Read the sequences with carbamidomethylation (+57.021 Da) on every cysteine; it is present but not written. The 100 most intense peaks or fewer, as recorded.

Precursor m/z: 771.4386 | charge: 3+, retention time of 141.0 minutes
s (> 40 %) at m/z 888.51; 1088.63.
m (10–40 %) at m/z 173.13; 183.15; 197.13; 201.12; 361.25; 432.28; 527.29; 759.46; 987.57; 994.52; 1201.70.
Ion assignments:
361.25,y3
432.28,y4
759.46,y7
888.51,y8
987.57,y9
1088.63,y10
1201.70,y11
527.29,b5
994.52,b10-H2O
173.13,int TV-CO
201.12,int TV
Proposed sequence: LGLDQPLTSSVLTVEDIVATIK (90%)
Modified residues: none | Elemental formula: C103H178N24O35 | Calculated mass: 2311.2886 Da | Mass error: +2.3 ppm | Backbone bonds with an ion: 8 of 21 | Source protein: DNA-directed RNA polymerase subunit beta (NMQ05_03935, A0ACD4B8C8) | Position in protein: 308-329 | Observed mass: 2311.294 Da | Order taken from the database: L1-Q5, P6-V11, D16-V18, T20-K22

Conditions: Taxon: Microbacterium sp. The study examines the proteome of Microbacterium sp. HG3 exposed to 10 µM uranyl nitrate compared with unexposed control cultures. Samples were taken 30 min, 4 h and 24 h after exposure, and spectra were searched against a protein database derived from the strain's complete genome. Conditions of this sample: strain: HG3. Digestion of the proteins employed trypsin. Spectrometer: Q Exactive HF.